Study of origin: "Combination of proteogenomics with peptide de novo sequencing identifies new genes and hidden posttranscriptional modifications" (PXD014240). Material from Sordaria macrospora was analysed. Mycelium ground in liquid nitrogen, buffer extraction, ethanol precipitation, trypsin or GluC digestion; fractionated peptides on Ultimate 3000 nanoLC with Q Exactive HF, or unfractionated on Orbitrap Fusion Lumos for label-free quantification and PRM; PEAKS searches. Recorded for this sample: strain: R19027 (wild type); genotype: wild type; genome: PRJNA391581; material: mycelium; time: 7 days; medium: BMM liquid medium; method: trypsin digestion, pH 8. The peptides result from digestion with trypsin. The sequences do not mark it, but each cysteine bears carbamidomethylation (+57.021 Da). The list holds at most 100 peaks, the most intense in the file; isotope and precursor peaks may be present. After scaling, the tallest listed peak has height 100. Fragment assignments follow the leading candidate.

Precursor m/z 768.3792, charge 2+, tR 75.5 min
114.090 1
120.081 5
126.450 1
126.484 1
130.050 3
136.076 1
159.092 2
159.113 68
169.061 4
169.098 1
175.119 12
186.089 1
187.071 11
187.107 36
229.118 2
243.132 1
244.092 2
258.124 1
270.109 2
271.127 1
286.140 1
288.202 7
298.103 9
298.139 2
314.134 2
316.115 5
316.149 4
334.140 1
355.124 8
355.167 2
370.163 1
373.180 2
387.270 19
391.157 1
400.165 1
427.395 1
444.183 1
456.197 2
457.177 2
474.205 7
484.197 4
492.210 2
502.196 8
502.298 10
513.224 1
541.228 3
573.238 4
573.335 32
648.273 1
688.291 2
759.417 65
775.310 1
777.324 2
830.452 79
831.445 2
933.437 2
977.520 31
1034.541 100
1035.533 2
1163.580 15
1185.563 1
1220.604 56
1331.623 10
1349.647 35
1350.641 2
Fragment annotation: 175.119 y1, 288.202 y2, 387.270 y3, 502.298 y4, 573.335 y5, 759.417 y6, 830.452 y7, 977.520 y8, 1034.541 y9, 1163.580 y10, 1220.604 y11, 1349.647 y12, 187.107 b2, 316.149 b3, 169.098 b2-H2O, 298.139 b3-H2O, 541.228 b6-H2O, 688.291 b7-H2O, 159.113 a2, 169.061 EG-H2O internal, 187.071 EG internal, 229.118 VE internal, 244.092 GEG internal, 258.124 AW internal, 286.140 VEG internal, 298.103 EGE-H2O internal, 316.115 EGE internal, 334.140 EGF internal, 120.081 imm. F, 159.092 imm. W, 1350.641 y12 M+1
Sequence: SVEGEGFAWADVLR (99%)
Modifications: none | Molecular formula: C69H102N18O22 | Calculated mass: 1534.7416 Da | Mass error: +1.5 ppm | Cleavages seen: 12 of 13 | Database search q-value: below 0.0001 | Source protein: 2,5-diamino-6-ribosylamino-4(3H)-pyrimidinone 5'-phosphate reductase (SMACR_00907, A0A8S8ZRL3) | Protein positions: 198-211 | Taxon: Sordaria macrospora | Precursor neutral mass: 1534.744 Da | Order not shown by the fragments: S1-V2